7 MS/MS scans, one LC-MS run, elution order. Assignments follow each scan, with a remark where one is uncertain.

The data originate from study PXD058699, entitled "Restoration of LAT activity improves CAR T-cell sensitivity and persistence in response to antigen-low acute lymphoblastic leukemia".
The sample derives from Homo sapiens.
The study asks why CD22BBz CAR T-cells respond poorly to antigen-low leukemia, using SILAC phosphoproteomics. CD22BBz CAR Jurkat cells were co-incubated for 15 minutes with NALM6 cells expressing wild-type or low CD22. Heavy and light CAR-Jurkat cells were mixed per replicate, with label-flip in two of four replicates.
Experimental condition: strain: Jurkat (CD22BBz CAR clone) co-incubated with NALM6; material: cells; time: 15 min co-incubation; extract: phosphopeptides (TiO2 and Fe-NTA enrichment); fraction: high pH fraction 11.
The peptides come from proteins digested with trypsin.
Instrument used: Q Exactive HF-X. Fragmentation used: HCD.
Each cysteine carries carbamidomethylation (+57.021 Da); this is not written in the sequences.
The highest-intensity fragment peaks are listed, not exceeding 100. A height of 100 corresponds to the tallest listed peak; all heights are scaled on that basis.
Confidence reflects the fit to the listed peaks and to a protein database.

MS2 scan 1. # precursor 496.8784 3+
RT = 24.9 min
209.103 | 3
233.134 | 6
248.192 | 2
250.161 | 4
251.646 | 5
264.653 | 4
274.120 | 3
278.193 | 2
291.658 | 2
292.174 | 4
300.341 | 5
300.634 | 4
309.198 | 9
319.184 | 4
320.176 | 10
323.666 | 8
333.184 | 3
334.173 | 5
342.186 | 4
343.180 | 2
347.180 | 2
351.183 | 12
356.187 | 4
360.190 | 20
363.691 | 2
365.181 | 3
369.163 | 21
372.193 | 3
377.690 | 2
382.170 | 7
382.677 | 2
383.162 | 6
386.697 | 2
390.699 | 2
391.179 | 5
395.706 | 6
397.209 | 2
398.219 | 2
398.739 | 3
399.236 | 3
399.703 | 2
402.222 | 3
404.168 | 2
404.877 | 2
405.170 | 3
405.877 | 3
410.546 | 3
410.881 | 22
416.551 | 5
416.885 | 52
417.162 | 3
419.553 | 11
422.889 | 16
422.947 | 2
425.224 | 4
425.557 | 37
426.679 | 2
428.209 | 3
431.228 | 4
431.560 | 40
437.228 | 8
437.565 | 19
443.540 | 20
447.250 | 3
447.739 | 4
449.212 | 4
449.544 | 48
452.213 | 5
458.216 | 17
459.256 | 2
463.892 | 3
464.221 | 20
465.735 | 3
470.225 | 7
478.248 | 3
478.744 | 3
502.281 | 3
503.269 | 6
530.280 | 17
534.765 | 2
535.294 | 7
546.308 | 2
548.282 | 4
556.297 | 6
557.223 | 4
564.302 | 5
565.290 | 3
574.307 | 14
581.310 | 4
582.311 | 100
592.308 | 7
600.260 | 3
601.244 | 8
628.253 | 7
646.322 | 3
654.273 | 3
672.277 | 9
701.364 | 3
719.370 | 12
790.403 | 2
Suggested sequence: SR(+6)S(ph)TT(ph)AHSWQR(+6)
Posterior probability: 65%
Next best: SR(+6)S(ph)T(ph)TAHSWQR(+6) (20%); SR(+6)ST(ph)T(ph)AHSWQR(+6) (5%)
Taxon: Homo sapiens; Measured neutral mass: 1487.613 Da
Peak identities (top candidate): 233.13 b2-NH3 | 250.16 b2 | 291.66 y4++ | 292.17 y2-NH3 | 309.20 y2 | 319.18 b3-H3PO4 | 351.18 y5-H2O++ | 360.19 y5++ | 386.70 y6-H2O++ | 395.71 y6++ | 405.17 b7-H3PO4++ | 417.16 b3 | 437.23 y7-H3PO4++ | 464.22 precursor-H3PO4+++ | 478.25 y3-NH3 | 564.30 y4-H2O | 565.29 y4-NH3 | 582.31 y4 | 601.24 b5-H3PO4 | 672.28 b6-H3PO4 | 701.36 y5-H2O | 719.37 y5 | 790.40 y6

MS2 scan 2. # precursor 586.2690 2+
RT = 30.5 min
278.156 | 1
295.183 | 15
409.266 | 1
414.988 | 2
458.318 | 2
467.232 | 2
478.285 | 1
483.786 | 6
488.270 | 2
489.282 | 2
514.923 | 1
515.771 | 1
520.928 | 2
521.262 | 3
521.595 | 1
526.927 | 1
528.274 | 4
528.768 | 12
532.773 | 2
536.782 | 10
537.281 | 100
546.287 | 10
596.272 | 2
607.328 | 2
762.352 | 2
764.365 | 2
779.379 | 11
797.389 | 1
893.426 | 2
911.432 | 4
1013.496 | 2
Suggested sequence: R(+6)FVS(ph)EGDGGR(+6)
Posterior probability: 99%
Next best: none found
PTMs: a heavy SILAC label on R1, phosphorylation on S4 and a heavy SILAC label on R10; Precursor error: +1.1 ppm; Explained intensity: 68%; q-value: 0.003; Taxon: Homo sapiens; Measured neutral mass: 1170.523 Da; Residues whose order the peaks leave open: R1-V3, G6-D7, G8-R10
Peak identities: 278.16 y3-NH3 | 295.18 y3 | 409.27 b3 | 467.23 y5 | 478.29 b4-H3PO4 | 537.28 precursor-H3PO4++ | 596.27 y6 | 607.33 b5-H3PO4 | 764.37 y8-H3PO4 | 779.38 b7-H3PO4 | 893.43 b9-H3PO4 | 911.43 y9-H3PO4

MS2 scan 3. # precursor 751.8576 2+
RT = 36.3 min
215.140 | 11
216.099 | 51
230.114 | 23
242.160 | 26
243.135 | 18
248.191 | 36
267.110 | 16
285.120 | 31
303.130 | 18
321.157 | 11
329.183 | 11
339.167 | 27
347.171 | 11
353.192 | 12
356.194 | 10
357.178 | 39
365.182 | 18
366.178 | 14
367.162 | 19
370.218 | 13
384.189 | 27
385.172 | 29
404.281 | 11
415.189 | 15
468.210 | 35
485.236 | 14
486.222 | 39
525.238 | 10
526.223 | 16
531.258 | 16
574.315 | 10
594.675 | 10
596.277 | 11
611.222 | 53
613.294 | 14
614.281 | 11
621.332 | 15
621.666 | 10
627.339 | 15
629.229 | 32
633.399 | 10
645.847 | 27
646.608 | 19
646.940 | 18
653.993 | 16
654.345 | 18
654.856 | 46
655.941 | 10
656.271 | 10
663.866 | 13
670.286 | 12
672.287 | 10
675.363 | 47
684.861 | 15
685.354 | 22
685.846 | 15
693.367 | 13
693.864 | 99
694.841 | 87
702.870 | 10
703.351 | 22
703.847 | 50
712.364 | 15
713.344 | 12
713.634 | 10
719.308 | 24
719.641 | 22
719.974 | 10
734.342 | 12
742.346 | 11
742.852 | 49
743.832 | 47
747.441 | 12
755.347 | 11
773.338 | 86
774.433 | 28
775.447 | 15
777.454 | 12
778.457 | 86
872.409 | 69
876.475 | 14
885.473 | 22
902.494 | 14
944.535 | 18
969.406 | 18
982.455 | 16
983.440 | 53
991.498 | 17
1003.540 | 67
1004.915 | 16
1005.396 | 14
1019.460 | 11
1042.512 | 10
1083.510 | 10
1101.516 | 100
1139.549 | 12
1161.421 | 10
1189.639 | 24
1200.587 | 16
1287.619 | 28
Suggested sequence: QSSVTQVTEQS(ph)PK(+4)
Posterior probability: 99%
Next best: none found
PTMs: phosphorylation on S11 and a SILAC label on K13; Precursor error: +2.9 ppm; Explained intensity: 42%; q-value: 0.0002; Taxon: Homo sapiens; Measured neutral mass: 1501.701 Da; Residues whose order the peaks leave open: Q1-S2, T5-Q6, E9-Q10, P12-K13
Peak identities: 216.10 b2 | 230.11 internal TQ | 248.19 y2 | 285.12 b3-H2O | 303.13 b3 | 329.18 internal VTQ | 384.19 b4-H2O | 385.17 b4-NH3 | 415.19 y3 | 485.24 b5-H2O | 486.22 b5-NH3 | 525.24 y4-H2O | 526.22 y4-NH3 | 574.32 y5-H3PO4 | 613.29 b6-H2O | 614.28 b6-NH3 | 672.29 y5 | 675.36 y6-H3PO4 | 702.87 precursor-H3PO4++ | 712.36 b7-H2O | 713.34 b7-NH3 | 742.85 precursor-H2O++ | 773.34 y6 | 774.43 y7-H3PO4 | 872.41 y7 | 902.49 y8-H3PO4 | 982.46 y8-H2O | 983.44 y8-NH3 | 1003.54 y9-H3PO4 | 1083.51 y9-H2O | 1101.52 y9 | 1189.64 y11-H3PO4 | 1200.59 y10 | 1287.62 y11

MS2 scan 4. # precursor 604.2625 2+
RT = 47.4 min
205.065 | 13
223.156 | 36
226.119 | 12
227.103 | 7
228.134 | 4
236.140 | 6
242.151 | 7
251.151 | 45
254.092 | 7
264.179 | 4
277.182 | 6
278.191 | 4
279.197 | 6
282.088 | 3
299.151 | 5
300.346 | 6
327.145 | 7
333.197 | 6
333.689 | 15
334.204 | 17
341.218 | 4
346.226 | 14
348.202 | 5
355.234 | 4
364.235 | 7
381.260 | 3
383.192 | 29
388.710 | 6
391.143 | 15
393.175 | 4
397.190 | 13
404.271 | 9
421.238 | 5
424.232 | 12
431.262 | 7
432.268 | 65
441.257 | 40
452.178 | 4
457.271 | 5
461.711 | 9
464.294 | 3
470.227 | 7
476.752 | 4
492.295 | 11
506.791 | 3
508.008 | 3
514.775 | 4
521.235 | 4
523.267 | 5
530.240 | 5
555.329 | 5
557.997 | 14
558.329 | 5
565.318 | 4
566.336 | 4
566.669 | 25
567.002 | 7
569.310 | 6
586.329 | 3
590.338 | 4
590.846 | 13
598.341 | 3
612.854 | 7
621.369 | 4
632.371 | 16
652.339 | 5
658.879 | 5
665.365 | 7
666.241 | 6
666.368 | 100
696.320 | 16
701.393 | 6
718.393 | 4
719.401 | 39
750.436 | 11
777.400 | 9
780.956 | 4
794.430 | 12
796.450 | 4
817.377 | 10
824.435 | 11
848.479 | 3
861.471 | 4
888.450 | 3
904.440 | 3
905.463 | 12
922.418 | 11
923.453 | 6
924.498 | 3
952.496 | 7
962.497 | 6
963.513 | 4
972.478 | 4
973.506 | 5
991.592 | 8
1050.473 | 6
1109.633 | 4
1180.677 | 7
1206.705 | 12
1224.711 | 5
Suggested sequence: M(ox)GWSGS(ph)GGLGAK(+4)
Posterior probability: 25%
Next best: M(ox)GWS(ph)GSGGLGAK(+4) (10%)
Measured neutral mass: 1206.510 Da
Peak identities (top candidate): 205.07 b2 | 279.20 y3 | 327.15 b3-CH4SO | 391.14 b3 | 432.27 y5-NH3 | 632.37 y8-H3PO4 | 719.40 y9-H3PO4 | 817.38 y9 | 905.46 y10-H3PO4 | 962.50 y11-H3PO4

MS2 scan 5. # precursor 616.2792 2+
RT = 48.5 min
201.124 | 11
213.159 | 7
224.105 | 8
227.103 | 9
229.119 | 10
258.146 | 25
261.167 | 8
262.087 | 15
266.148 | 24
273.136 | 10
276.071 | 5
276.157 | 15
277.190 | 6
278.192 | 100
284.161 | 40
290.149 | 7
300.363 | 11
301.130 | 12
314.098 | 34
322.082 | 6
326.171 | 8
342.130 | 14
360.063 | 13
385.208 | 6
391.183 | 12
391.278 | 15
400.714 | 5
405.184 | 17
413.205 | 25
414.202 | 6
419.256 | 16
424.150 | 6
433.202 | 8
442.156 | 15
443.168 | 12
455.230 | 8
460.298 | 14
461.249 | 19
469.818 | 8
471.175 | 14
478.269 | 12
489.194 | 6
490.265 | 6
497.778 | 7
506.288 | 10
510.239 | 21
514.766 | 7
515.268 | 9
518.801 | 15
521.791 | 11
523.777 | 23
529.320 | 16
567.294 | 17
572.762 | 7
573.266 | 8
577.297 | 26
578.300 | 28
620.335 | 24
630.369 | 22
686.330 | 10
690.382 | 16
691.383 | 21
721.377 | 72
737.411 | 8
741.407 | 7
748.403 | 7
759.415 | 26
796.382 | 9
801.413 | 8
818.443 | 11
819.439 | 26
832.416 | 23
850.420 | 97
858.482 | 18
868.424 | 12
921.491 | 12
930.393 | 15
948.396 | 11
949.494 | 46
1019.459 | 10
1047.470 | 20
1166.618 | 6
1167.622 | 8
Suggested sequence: SPVETCS(ph)IPR(+6)
Posterior probability: 99%
Next best: none found
PTMs: phosphorylation on S7 and a heavy SILAC label on R10; Precursor error: +2.2 ppm; Explained intensity: 45%; Taxon: Homo sapiens; Measured neutral mass: 1230.544 Da; Residues whose order the peaks leave open: T5-S7, P9-R10
Peak identities: 201.12 internal VE-CO | 229.12 internal VE | 261.17 y2-NH3 | 262.09 internal TC | 266.15 b3-H2O | 278.19 y2 | 284.16 b3 | 326.17 internal PVE | 385.21 a4 | 391.28 y3 | 413.21 b4 | 460.30 y4-H3PO4 | 523.78 y9-H3PO4++ | 567.29 precursor-H3PO4++ | 572.76 y9++ | 573.27 y9++ M+1 | 620.34 y5-H3PO4 | 721.38 y6-H3PO4 | 850.42 y7-H3PO4 | 930.39 y7-H2O | 948.40 y7 | 949.49 y8-H3PO4 | 1047.47 y8

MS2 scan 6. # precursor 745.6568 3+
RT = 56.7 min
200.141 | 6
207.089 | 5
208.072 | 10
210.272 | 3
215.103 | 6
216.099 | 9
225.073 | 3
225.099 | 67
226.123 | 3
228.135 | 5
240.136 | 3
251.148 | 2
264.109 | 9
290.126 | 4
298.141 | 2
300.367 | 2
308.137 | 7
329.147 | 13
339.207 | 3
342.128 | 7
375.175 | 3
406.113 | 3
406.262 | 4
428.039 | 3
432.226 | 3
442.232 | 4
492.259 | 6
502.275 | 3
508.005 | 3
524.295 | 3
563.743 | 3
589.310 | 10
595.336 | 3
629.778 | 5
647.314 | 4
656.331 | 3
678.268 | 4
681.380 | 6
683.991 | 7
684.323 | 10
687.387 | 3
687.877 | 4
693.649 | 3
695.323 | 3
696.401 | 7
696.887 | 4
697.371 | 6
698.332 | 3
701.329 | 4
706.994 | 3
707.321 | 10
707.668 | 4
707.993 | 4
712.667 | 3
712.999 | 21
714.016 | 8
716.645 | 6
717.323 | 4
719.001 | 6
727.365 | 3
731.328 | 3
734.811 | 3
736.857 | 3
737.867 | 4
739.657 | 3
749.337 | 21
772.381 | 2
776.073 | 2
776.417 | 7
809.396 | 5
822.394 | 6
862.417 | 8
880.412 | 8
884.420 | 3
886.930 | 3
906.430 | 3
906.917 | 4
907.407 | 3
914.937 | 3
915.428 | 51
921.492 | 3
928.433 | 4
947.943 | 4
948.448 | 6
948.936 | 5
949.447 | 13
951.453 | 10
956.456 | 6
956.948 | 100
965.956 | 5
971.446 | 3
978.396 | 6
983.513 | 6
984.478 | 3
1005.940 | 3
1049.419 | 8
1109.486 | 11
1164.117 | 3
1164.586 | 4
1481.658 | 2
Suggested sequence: SHT(ph)GER(+6)PFQCSLCSYASR(+6)
Posterior probability: 99%
Next best: none found
PTMs: phosphorylation on T3, a heavy SILAC label on R6 and a heavy SILAC label on R18; Precursor error: +2.2 ppm; Explained intensity: 52%; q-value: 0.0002; Taxon: Homo sapiens; Measured neutral mass: 2233.949 Da; Residues whose order the peaks leave open: P7-Q9, A16-R18
Peak identities: 207.09 b2-H2O | 225.10 b2 | 251.15 y2-NH3 | 308.14 b3-H3PO4 | 339.21 y3 | 375.18 y6++ | 406.11 b3 | 502.28 y4 | 563.74 b9++ | 589.31 y5 | 656.33 b6-H3PO4 | 678.27 b11-H2O++ | 713.00 precursor-H3PO4+++ | 716.65 y17+++ | 731.33 y6-H2O | 734.81 b12-H2O++ | 739.66 precursor-H2O+++ | 749.34 y6 | 822.39 y13++ | 862.42 y7 | 886.93 y14++ | 906.43 y15-H2O++ | 906.92 y15-NH3++ | 915.43 y15++ | 949.45 y8 | 956.95 y16-H3PO4++ | 1005.94 y16++ | 1109.49 y9 | 1481.66 y12

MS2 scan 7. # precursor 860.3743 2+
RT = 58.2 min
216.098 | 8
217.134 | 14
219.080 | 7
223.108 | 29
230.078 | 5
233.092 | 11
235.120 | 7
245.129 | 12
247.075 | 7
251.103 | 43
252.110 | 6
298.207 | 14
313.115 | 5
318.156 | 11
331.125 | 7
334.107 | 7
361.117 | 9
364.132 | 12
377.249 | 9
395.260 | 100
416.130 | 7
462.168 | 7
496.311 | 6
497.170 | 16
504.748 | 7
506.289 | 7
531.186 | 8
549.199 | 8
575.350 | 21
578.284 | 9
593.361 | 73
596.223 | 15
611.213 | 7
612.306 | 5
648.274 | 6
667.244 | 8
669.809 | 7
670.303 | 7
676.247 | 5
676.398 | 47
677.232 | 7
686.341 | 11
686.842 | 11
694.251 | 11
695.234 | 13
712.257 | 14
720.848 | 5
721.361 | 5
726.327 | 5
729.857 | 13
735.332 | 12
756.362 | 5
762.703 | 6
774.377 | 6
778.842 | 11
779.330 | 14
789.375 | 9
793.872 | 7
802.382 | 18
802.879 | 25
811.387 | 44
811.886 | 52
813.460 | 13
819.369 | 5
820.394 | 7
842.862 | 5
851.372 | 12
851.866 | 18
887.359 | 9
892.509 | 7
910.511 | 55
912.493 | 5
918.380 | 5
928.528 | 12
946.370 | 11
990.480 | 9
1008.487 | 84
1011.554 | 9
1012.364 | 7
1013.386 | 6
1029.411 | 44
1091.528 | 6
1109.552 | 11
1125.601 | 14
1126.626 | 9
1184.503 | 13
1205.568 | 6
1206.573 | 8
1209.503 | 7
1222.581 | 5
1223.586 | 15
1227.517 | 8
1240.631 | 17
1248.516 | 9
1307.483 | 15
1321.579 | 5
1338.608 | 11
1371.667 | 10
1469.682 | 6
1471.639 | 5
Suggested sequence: YSMDNTPHT(ph)PTPFK(+4)
Posterior probability: 99%
Next best: none found
PTMs: phosphorylation on T9 and a SILAC label on K14; Precursor error: +1.6 ppm; Explained intensity: 78%; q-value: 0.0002; Taxon: Homo sapiens; Measured neutral mass: 1718.734 Da; Residues whose order the peaks leave open: P7-H8, F13-K14
Peak identities: 216.10 internal NT | 217.13 internal PF-CO | 219.08 internal SM | 223.11 a2 | 230.08 internal DN | 233.09 b2-H2O | 235.12 internal PH | 245.13 internal PF | 247.08 internal MD | 251.10 b2 | 298.21 y2 | 313.12 internal DNT-H2O | 331.13 internal DNT | 334.11 internal SMD | 361.12 internal MDN | 364.13 b3-H2O | 377.25 y3-H2O | 395.26 y3 | 462.17 internal MDNT | 496.31 y4 | 497.17 b4 | 504.75 y8++ | 506.29 y9-H3PO4++ | 575.35 y5-H2O | 593.36 y5 | 611.21 b5 | 669.81 y11++ | 676.40 y6-H3PO4 | 686.34 y12-H3PO4++ | 686.84 y12-H3PO4++ M+1 | 694.25 b6-H2O | 695.23 b6-NH3 | 712.26 b6 | 726.33 y12-H2O++ | 729.86 y13-H3PO4++ | 735.33 y12++ | 756.36 y6-H2O | 774.38 y6 | 778.84 y13++ | 811.39 precursor-H3PO4++ | 811.89 precursor-H3PO4++ M+1 | 813.46 y7-H3PO4 | 851.37 precursor-H2O++ | 851.87 precursor-NH3++ | 910.51 y8-H3PO4 | 918.38 a8 | 946.37 b8 | 990.48 y8-H2O | 1008.49 y8 | 1011.55 y9-H3PO4 | 1029.41 b9-H3PO4 | 1091.53 y9-H2O | 1125.60 y10-H3PO4 | 1205.57 y10-H2O | 1206.57 y10-H2O M+1 | 1223.59 y10 | 1227.52 b11-H3PO4 | 1240.63 y11-H3PO4 | 1307.48 b11-H2O | 1321.58 y11-NH3 | 1338.61 y11 | 1371.67 y12-H3PO4 | 1471.64 b13-H3PO4